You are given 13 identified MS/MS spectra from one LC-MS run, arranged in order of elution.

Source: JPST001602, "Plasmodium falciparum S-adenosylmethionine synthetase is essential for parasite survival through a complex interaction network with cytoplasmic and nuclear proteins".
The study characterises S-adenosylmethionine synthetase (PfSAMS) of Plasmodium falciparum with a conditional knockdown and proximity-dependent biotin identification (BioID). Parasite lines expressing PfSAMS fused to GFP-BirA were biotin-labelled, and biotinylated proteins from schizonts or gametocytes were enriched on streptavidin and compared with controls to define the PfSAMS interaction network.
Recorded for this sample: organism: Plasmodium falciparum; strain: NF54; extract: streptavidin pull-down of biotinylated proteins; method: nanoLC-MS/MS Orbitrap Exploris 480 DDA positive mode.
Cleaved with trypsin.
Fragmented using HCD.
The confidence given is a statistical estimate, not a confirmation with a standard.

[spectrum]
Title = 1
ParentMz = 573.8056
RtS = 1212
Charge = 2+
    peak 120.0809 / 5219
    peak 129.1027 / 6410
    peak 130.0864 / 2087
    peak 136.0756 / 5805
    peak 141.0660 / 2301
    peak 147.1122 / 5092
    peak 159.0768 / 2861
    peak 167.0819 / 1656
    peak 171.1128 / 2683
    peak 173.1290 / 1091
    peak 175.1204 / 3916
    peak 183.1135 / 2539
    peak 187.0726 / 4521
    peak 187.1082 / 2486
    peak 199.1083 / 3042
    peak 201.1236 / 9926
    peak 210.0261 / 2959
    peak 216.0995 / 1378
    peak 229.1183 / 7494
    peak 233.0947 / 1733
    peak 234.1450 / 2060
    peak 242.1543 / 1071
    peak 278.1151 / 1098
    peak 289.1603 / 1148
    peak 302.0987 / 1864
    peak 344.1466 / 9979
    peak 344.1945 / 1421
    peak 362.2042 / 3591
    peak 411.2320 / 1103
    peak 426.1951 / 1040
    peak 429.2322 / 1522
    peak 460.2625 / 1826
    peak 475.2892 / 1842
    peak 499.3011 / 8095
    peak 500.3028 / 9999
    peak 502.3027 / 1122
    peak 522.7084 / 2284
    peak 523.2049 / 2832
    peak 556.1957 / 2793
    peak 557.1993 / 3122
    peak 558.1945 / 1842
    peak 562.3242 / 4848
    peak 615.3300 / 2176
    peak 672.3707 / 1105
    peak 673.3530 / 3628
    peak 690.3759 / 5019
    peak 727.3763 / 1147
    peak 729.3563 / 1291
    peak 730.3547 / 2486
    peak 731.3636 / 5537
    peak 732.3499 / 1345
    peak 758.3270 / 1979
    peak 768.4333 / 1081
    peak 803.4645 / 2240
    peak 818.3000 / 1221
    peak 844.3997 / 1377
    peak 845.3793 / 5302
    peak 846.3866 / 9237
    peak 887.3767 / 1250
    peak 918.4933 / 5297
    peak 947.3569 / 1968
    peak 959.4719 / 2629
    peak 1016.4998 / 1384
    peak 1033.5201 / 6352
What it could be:
1) IDDIQSIQSK - confident
Share of listed intensity explained: 39% | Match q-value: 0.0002
Labelled peaks: y1-H2O (129.10), y1-NH3 (130.09), y1 (147.11), a2 (201.12), b2 (229.12), y2 (234.15), b3 (344.15), y3-H2O (344.19), y3 (362.20), y4 (475.29), y5 (562.32), y6-H2O (672.37), y6-NH3 (673.35), y6 (690.38), y7 (803.46), y8 (918.49), y9-NH3 (1016.50), y9 (1033.52)

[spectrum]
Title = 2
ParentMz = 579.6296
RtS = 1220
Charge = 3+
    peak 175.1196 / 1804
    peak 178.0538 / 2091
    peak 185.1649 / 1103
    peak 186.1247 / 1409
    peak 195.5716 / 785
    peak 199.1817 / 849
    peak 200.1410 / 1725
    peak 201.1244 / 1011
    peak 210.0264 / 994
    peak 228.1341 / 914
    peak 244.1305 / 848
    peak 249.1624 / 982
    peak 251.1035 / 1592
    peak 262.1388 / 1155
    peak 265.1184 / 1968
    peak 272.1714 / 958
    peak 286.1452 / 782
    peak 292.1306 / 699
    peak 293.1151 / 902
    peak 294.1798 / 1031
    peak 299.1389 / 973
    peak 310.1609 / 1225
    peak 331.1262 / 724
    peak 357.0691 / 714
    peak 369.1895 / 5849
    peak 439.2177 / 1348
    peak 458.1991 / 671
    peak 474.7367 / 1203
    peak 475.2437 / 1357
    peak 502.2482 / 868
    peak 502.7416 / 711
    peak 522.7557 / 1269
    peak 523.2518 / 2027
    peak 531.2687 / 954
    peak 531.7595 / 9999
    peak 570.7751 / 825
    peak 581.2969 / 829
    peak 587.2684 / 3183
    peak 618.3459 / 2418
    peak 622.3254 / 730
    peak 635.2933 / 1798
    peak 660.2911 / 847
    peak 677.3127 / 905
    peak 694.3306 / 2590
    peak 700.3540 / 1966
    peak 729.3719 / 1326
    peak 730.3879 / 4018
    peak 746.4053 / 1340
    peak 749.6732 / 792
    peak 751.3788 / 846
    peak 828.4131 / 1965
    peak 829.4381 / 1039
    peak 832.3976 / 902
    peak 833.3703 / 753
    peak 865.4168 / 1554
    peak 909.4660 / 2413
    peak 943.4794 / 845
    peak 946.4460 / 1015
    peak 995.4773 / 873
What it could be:
1) KAEEELQYQTEQIK - fairly confident
Share of listed intensity explained: 18% | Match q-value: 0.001
Labelled peaks: b2 (200.14), b5 (587.27), y5 (618.35), b6 (700.35), y6-NH3 (729.37), y6 (746.41), b7 (828.41), y7 (909.47)

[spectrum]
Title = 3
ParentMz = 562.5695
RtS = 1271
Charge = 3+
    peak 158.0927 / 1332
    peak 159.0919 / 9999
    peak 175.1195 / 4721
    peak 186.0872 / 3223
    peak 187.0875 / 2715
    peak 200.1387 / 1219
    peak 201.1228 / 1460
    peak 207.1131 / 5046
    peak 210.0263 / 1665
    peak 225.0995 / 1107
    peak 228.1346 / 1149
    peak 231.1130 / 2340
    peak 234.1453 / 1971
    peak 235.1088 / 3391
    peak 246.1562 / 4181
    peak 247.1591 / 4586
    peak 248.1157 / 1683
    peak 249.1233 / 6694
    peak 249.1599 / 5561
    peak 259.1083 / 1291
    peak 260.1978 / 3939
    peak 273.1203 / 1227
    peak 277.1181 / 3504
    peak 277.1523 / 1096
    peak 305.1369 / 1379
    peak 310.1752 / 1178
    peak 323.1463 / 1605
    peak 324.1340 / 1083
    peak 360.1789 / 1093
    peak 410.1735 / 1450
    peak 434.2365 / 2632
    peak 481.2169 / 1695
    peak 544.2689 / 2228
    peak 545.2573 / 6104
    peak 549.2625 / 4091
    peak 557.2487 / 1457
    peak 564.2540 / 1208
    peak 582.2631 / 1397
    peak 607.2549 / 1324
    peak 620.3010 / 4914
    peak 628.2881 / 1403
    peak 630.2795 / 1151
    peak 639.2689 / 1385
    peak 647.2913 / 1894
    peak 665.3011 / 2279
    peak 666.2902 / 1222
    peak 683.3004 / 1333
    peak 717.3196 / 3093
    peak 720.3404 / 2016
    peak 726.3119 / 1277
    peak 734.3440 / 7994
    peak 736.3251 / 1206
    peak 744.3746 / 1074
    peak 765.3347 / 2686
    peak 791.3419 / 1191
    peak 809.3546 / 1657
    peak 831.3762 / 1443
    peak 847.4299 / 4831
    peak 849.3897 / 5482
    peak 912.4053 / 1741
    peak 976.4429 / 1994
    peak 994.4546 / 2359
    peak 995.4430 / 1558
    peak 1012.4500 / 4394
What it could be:
1) YASSDSYFHAC[Carbamidomethyl]YSK - fairly confident
Share of listed intensity explained: 12% | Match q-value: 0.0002
Labelled peaks: a2 (207.11), y2 (234.15), b2 (235.11), y4 (557.25), y5 (628.29), y10^2 (639.27), y12^2 (726.31), y6 (765.33), y7 (912.41)

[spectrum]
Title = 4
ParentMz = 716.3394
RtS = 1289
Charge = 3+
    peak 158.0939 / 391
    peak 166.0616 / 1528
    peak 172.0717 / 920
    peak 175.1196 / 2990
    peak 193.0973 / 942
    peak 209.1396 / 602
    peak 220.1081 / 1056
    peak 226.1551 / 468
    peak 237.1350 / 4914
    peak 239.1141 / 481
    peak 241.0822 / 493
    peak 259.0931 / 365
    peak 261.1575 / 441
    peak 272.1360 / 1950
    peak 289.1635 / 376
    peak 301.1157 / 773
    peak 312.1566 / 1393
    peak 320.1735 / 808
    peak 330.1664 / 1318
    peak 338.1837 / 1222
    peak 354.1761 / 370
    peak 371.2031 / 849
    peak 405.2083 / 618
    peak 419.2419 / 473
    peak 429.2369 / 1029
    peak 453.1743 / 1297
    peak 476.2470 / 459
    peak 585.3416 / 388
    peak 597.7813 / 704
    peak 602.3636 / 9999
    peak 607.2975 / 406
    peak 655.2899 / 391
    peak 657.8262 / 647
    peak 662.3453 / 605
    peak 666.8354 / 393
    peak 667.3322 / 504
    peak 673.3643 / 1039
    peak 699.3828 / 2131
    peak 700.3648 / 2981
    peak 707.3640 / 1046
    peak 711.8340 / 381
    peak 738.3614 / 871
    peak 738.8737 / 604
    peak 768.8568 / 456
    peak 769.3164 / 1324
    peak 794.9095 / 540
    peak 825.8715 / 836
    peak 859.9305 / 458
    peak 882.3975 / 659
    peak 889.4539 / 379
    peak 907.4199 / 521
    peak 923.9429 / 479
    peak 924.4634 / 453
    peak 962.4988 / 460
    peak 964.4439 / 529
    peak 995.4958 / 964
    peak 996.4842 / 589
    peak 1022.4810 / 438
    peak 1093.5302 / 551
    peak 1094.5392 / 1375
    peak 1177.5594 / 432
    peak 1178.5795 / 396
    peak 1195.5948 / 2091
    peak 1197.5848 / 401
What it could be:
1) NGEEELYVNHNSVSVASGNK - fairly confident
Share of listed intensity explained: 13% | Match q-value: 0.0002
Labelled peaks: b2 (172.07), y2 (261.16), b3 (301.12), y4 (405.21), y5 (476.25), y12^2 (607.30), y7 (662.35), y14^2 (738.36), y15^2 (794.91), y17^2 (923.94), y10 (962.50), y12-H2O (1195.59)

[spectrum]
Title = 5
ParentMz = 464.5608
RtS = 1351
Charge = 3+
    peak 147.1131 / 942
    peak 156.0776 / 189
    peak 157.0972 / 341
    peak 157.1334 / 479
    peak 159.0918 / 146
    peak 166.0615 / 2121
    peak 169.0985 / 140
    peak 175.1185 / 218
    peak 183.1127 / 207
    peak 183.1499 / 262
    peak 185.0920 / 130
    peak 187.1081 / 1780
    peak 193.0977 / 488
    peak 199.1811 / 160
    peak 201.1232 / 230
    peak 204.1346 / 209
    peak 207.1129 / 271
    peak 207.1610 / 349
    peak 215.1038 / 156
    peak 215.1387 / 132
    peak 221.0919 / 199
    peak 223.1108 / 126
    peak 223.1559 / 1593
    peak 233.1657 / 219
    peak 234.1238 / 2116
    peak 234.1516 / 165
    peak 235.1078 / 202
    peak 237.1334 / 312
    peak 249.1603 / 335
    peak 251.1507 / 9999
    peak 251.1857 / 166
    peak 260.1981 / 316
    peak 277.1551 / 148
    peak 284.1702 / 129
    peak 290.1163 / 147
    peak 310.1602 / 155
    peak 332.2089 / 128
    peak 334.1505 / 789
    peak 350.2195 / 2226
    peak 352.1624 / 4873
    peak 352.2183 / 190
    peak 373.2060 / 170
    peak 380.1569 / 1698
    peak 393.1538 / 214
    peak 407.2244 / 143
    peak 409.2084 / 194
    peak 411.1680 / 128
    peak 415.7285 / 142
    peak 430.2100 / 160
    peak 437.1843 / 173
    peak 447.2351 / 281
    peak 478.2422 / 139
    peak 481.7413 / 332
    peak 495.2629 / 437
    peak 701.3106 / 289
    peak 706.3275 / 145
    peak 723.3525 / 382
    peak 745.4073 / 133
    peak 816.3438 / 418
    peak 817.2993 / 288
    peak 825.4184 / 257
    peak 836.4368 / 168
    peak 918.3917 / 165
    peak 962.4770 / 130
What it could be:
1) DVNTHYC[Carbamidomethyl]EIIK - fairly confident
Share of listed intensity explained: 10% | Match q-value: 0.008
Labelled peaks: y1 (147.11), a2 (187.11), b2 (215.10), y2 (260.20), y7^2 (481.74), y6 (825.42), y7 (962.48)

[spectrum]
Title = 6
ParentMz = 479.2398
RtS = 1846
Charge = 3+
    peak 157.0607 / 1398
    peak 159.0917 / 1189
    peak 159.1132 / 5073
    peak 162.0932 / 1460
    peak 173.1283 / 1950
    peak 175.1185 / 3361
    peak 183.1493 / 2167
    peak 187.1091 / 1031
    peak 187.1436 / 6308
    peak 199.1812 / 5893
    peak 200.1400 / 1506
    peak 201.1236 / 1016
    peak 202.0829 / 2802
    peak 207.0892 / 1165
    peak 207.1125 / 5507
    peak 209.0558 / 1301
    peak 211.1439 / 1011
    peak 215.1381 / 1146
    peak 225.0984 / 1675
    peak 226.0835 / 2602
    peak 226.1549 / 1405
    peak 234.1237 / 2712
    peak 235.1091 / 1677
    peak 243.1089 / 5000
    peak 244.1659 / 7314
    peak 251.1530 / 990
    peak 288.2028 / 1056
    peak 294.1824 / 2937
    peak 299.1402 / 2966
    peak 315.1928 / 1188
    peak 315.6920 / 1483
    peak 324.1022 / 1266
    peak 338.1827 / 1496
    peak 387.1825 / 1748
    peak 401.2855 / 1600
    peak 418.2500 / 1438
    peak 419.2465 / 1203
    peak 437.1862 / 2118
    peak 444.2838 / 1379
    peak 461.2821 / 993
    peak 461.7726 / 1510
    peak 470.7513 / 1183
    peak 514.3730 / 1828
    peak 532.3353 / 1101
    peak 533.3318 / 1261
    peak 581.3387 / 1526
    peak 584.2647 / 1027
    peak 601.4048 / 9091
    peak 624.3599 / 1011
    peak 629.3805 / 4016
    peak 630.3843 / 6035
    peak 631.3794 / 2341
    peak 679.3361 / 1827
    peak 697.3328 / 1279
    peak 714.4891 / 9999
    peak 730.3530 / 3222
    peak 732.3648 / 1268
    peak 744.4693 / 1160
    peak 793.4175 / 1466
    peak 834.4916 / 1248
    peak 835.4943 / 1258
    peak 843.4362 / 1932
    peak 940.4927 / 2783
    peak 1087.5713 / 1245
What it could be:
1) FSNFDMIHSLPK - fairly confident
Share of listed intensity explained: 16% | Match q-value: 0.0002
Labelled peaks: a2 (207.11), y2-H2O (226.15), b2 (235.11), y2 (244.17), y4 (444.28), y8^2 (470.75), y5 (581.34), y8 (940.49), y9 (1087.57)

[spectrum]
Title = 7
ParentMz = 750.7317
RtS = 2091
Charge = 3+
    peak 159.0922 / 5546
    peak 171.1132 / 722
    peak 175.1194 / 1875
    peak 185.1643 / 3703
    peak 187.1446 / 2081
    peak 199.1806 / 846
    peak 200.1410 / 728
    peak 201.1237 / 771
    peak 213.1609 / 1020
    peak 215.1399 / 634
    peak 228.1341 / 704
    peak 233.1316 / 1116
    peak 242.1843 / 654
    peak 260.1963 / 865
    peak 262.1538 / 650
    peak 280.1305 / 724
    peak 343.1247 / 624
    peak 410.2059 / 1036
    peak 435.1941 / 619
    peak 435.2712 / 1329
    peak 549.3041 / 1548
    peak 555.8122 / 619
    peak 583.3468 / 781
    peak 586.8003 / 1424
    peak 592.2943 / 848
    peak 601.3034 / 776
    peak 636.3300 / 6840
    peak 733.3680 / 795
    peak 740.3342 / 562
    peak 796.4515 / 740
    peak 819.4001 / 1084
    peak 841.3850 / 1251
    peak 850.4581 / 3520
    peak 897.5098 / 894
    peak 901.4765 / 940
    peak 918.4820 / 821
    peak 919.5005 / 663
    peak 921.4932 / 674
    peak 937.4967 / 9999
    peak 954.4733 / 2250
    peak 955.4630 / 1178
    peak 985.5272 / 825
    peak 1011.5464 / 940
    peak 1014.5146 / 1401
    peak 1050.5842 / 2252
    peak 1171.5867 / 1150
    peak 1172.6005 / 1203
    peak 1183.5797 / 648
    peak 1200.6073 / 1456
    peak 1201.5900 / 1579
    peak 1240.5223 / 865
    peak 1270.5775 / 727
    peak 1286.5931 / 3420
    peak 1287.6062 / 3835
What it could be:
1) IKDVTQNASGWISTISSTVSR - fairly confident
Share of listed intensity explained: 49% | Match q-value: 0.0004
Labelled peaks: imm. W (159.09), y1 (175.12), int(TI-CO) (187.14), int(VT) (201.12), int(TI) (215.14), b2 (242.18), y2 (262.15), y5 (549.30), b11-NH3^2 (592.29), y6 (636.33), y8 (850.46), y9-H2O (919.50), y9 (937.50), b10 (1014.51), y10 (1050.58), b11-NH3 (1183.58), b11 (1200.61)

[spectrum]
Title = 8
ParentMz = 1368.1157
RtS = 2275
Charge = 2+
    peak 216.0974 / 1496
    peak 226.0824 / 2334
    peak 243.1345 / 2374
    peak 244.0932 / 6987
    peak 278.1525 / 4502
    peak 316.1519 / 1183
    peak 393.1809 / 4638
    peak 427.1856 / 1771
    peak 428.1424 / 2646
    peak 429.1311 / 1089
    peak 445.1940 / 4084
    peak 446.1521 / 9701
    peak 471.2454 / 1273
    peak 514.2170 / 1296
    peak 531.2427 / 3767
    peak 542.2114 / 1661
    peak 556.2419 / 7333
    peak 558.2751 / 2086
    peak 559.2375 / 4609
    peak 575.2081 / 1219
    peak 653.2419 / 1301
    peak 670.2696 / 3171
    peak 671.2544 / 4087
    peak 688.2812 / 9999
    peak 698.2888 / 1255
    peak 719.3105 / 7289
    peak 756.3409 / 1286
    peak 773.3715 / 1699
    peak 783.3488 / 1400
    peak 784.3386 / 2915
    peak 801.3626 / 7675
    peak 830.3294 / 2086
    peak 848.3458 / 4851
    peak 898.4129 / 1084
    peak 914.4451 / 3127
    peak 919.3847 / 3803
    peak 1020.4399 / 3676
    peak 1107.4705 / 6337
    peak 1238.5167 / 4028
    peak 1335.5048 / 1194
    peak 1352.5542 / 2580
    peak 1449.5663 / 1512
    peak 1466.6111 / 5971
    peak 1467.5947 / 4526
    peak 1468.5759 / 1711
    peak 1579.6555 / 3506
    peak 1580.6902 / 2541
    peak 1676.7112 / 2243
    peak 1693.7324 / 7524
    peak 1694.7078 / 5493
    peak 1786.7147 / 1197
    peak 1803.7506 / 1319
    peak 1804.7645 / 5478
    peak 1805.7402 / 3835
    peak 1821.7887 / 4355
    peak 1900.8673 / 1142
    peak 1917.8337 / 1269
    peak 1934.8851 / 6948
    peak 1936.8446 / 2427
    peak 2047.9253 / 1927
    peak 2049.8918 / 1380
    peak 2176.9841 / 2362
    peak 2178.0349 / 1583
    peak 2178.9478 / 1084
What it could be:
1) NESDIEIIQNLNNMSTAEYYDMK - confident
Share of listed intensity explained: 82% | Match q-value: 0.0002
Labelled peaks: a2 (216.10), b2-H2O (226.08), int(IE) (243.13), b2 (244.09), y2 (278.15), int(SDI) (316.15), y3 (393.18), b4-H2O (428.14), b4-NH3 (429.13), int(ESDI) (445.19), b4 (446.15), int(DIEI) (471.25), a5 (531.24), b5-NH3 (542.21), y4 (556.24), b5 (559.24), b6-H2O (670.27), b6-NH3 (671.25), b6 (688.28), y5 (719.31), a7 (773.37), b7-H2O (783.35), b7-NH3 (784.34), b7 (801.36), y6-H2O (830.33), y6 (848.35), b8 (914.45), y7 (919.38), y8 (1020.44), y9 (1107.47), y10 (1238.52), y11-NH3 (1335.50), y11 (1352.55), y12-NH3 (1449.57), y12 (1466.61), y13 (1579.66), y14-NH3 (1676.71), y14 (1693.73), y15-H2O (1803.75), y15-NH3 (1804.76), y15 (1821.79), y16-NH3 (1917.83), y16 (1934.89), y17 (2047.93), y18 (2176.98)

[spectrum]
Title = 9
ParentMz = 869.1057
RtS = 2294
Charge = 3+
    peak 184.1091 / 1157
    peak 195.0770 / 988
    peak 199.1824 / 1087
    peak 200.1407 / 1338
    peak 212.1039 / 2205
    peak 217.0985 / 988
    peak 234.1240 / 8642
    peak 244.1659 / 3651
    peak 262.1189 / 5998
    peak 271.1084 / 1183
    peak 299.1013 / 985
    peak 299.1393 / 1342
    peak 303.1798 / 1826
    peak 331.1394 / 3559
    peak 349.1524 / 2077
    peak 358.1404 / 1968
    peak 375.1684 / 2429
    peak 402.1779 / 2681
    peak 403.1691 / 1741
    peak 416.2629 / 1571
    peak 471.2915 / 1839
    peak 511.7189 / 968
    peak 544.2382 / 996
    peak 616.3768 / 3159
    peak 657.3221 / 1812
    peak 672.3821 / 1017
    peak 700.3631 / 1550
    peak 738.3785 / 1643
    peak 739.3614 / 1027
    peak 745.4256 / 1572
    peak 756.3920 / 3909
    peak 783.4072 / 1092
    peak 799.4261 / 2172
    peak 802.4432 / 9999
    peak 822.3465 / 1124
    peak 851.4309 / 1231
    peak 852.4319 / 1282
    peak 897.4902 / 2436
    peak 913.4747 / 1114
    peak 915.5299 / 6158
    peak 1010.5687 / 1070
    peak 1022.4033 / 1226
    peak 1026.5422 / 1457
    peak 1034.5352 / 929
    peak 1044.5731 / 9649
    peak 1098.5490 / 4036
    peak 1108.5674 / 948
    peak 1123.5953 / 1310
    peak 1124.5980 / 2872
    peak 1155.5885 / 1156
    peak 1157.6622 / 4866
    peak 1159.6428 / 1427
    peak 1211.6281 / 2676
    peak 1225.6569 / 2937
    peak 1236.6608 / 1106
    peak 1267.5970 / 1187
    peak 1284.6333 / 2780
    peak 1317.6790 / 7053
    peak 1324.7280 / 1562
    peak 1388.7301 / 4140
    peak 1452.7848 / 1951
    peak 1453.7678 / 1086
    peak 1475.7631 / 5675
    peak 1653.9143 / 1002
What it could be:
1) NPYYGGETASLNLTNLYNTFKPK - fairly confident
Share of listed intensity explained: 16% | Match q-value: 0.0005
Labelled peaks: a2 (184.11), b2-NH3 (195.08), b2 (212.10), y2 (244.17), b3-NH3 (358.14), b3 (375.17), y7 (897.49), y8 (1010.57), b10-H2O (1022.40), y19^2 (1034.54), y9 (1124.60), y10 (1225.66), y12 (1452.78)

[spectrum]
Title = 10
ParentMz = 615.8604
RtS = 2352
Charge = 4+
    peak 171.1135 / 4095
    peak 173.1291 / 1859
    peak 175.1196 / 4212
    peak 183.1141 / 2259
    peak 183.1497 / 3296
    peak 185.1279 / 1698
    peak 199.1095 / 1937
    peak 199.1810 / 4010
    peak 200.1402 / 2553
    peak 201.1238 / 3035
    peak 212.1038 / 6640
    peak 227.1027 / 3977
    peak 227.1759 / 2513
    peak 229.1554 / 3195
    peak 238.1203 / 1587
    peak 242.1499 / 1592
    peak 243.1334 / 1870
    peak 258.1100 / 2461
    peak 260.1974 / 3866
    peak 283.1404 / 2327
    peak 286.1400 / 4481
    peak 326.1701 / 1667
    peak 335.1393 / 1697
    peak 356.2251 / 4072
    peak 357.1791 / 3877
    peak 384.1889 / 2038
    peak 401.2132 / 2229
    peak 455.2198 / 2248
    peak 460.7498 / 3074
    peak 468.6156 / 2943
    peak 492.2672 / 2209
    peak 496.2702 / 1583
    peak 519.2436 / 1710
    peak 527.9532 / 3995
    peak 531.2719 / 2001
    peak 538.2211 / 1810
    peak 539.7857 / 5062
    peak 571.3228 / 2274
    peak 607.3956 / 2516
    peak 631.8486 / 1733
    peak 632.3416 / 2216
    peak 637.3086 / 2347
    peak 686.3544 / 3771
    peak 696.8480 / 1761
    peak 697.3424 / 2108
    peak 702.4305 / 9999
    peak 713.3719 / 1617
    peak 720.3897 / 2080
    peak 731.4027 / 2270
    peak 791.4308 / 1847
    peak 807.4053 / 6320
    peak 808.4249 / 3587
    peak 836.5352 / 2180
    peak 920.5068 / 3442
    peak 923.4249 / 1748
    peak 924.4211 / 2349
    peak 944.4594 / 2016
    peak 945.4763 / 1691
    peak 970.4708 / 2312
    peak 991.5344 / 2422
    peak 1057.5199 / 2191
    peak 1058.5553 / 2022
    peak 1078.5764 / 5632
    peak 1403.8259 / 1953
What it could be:
1) LLEFEVVNIPEVEITKPHIIK - fairly confident
Share of listed intensity explained: 23% | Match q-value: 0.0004
Labelled peaks: a2 (199.18), b2 (227.18), y2 (260.20), int(PEV) (326.17), b3 (356.23), y12^3 (468.62), int(LEFE) (519.24), y5 (607.40), b5 (632.34), y12^2 (702.43), b6 (731.40), y7 (836.54), y12 (1403.83)

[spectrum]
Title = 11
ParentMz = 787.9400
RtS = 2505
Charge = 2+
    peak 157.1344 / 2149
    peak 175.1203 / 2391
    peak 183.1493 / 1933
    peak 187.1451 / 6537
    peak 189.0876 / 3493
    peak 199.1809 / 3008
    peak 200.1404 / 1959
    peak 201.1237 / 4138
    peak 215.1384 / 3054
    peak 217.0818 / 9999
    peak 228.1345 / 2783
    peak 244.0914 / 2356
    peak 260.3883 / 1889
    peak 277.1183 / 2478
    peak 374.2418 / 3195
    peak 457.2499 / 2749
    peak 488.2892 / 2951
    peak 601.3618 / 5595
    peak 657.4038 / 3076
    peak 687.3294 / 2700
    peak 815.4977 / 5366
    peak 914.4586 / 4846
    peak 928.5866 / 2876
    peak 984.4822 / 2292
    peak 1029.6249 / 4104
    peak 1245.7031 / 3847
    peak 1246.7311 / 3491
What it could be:
1) SELSETLTILNNLK - confident
Share of listed intensity explained: 63% | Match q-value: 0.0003
Labelled peaks: int(TL-CO) (187.15), a2 (189.09), int(LN-CO) (200.14), int(LS) (201.12), int(TL) (215.14), b2 (217.08), int(LN) (228.13), y3 (374.24), y4 (488.29), y5 (601.36), y7 (815.50), y8 (928.59), y9 (1029.62), y11 (1245.70)

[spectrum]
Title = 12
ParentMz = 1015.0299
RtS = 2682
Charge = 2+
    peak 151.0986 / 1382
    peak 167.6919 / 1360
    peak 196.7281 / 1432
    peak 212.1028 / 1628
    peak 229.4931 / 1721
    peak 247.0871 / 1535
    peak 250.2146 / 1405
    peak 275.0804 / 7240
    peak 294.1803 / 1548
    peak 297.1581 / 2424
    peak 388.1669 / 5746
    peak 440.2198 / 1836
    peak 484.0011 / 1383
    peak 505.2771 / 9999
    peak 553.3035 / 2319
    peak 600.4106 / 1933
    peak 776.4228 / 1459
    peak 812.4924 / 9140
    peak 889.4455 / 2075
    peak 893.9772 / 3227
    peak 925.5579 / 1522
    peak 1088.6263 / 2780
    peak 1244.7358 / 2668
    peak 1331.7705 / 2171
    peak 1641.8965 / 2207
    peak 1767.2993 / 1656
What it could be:
1) NC[Carbamidomethyl]IYFSGVYIPDINILK - confident
Share of listed intensity explained: 53% | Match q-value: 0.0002
Labelled peaks: a2 (247.09), b2 (275.08), b3 (388.17), int(PDINI) (553.30), y5 (600.41), y7 (812.49), y8 (925.56), y9 (1088.63), y11 (1244.74), y12 (1331.77), y14 (1641.90)

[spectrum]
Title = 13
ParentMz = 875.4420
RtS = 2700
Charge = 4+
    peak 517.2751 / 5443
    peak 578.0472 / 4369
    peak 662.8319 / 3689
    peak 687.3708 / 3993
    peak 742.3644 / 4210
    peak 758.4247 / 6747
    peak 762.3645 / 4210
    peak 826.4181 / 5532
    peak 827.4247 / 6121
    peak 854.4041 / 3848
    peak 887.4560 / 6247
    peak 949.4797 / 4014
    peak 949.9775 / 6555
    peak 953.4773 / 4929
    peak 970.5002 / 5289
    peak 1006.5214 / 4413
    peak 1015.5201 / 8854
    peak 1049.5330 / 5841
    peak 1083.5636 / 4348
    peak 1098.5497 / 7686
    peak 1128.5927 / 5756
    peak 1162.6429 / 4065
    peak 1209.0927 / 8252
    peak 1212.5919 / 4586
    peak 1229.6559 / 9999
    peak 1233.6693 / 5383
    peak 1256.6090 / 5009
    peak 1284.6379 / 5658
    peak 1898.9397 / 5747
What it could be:
1) ISANNLEEVLC[Carbamidomethyl]GTSLFVVNNIEEEEEYKKK - fairly confident
Share of listed intensity explained: 37% | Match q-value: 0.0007
Labelled peaks: y10^2 (662.83), b7 (742.36), y13^2 (826.42), b8-NH3 (854.40), y15^2 (949.48), y15^2 13C (949.98), y7 (953.48), b9 (970.50), y17^2 (1049.53), b10 (1083.56), y19^2 (1128.59), y21-NH3^2 (1256.61)